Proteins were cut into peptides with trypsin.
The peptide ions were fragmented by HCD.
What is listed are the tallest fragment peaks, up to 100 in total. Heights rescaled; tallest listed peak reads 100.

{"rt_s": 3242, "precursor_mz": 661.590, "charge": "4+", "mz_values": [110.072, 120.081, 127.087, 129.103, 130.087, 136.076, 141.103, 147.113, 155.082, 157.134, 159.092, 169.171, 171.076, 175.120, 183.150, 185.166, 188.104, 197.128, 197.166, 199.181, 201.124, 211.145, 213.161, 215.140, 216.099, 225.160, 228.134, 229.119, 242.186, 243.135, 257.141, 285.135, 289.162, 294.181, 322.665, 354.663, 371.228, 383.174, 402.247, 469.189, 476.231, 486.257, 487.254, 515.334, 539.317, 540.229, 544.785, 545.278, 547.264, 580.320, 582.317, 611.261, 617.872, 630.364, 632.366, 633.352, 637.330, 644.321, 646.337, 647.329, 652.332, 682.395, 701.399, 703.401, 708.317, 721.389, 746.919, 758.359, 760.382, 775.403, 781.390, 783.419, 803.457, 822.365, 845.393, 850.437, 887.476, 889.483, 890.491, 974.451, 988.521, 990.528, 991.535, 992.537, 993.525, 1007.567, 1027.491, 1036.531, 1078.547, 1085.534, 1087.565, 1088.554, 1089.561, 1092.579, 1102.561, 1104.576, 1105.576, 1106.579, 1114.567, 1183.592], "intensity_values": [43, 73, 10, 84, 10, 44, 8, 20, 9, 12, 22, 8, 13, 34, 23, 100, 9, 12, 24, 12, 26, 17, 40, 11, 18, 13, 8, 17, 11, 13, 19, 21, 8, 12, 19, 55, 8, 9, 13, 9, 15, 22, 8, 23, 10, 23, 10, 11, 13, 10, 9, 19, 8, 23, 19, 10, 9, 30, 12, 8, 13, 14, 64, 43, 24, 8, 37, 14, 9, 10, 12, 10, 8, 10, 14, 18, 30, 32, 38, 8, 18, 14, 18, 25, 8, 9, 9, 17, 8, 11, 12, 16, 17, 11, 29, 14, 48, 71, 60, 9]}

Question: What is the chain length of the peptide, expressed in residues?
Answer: It has 24 residues.

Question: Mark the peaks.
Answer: y1 at 175.120, b2-NH3 at 225.160, b2 at 242.186, y6-CH4SO²⁺ at 322.665, y6²⁺ at 354.663, b3 at 371.228, y7²⁺ at 383.174, y3 at 469.189, y4-CH4SO at 476.231, b4 at 486.257, y4 at 540.229, y5-CH4SO at 547.264, y5 at 611.261, b11²⁺ at 617.872, y6-CH4SO at 644.321, b6-H2O at 652.332, b12²⁺ at 682.395, y6 at 708.317, b13²⁺ at 746.919, y8-CH4SO at 758.359, b7 at 783.419, b14²⁺ at 803.457, y8 at 822.365, y9-CH4SO at 845.393, b9-NH3 at 991.535

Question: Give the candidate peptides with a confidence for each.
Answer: IKEDPSLKPILEEIESGGPAAM[Oxidation]M[Oxidation]R
Estimated probability: 99%

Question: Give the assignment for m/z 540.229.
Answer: Ion: y4. m/z: 540.229. Corresponds to the last 4 residues (AMMR), charge 1+.

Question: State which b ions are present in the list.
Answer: b2, b3, b4, b7, b11, b12, b13 and b14.

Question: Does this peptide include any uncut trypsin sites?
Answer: missed=1; after K2.

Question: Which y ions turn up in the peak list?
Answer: y1, y3, y4, y5, y6, y7 and y8.